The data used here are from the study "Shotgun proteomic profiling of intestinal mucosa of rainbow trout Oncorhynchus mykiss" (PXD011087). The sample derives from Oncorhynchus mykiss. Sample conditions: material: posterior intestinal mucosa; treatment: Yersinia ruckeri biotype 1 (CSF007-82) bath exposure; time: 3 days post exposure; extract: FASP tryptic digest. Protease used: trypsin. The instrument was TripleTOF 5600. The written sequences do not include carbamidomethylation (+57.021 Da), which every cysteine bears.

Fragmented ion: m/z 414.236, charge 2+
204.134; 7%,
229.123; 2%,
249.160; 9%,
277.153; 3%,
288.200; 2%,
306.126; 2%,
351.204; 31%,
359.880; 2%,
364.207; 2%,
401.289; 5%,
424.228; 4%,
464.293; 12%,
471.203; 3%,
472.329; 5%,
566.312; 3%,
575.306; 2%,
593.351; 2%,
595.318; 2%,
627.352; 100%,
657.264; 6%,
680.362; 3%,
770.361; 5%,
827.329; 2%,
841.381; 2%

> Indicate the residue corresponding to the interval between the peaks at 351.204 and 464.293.
The interval measures 113.089 and matches leucine or isoleucine (L/I), residue mass 113.084.

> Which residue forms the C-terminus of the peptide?
K, lysine.

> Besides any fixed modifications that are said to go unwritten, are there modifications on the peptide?
None.

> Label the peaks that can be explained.
y5 at 627.35; y3 at 351.20; y4 at 464.29; LY-CO internal at 249.16; y2 at 204.13; LY internal at 277.15

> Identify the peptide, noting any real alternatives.
SLYIFGK
Match confidence: 99%
Competing matches: none found

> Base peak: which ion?
What appears at m/z 627.352 is y5, namely the last 5 residues (YIFGK), charge 1+.

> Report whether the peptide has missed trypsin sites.
No, none.

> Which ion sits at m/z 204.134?
m/z 204.134 = y2; the last 2 residues (GK), charge 1+.